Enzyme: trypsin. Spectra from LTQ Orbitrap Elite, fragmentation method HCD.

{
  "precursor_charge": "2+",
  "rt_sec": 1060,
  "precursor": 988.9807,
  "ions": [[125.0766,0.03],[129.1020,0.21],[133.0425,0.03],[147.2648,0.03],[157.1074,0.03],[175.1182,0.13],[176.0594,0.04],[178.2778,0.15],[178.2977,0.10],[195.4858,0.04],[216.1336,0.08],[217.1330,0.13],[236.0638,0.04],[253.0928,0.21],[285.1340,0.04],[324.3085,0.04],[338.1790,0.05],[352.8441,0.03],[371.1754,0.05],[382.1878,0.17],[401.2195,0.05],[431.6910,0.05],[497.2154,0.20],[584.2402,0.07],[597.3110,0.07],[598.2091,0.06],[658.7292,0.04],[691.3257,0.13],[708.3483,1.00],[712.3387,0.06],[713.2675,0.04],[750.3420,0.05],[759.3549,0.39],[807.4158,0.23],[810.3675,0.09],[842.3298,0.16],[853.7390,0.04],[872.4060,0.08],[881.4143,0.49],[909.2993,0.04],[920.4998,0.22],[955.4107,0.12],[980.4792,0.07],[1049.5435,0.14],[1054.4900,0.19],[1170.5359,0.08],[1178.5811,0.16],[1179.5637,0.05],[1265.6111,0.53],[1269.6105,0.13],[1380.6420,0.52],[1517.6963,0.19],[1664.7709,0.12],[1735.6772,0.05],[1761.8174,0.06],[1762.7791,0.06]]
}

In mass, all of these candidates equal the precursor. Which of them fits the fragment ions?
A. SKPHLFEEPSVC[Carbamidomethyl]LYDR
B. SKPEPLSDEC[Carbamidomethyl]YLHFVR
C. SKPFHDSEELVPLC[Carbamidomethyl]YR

It is C, SKPFHDSEELVPLC[Carbamidomethyl]YR.

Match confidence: 0.99
Fragment ions: 133.0425 immonium C(cam), 157.1074 y1-H2O, 175.1182 y1, 216.1336 b2, 253.0928 internal HD, 285.1340 internal FH, 338.1790 y2, 371.1754 internal PLC[Carbamidomethyl], 382.1878 internal PFH, 497.2154 internal PFHD, 584.2402 internal PFHDS, 597.3110 b5, 691.3257 y5-NH3, 708.3483 y5, 712.3387 b6, 750.3420 y12-H2O^2, 759.3549 y12^2, 807.4158 y6, 872.4060 y14-H2O^2, 881.4143 y14^2, 920.4998 y7, 1049.5435 y8, 1170.5359 b10, 1178.5811 y9, 1265.6111 y10, 1269.6105 b11, 1380.6420 y11, 1517.6963 y12, 1664.7709 y13, 1761.8174 y14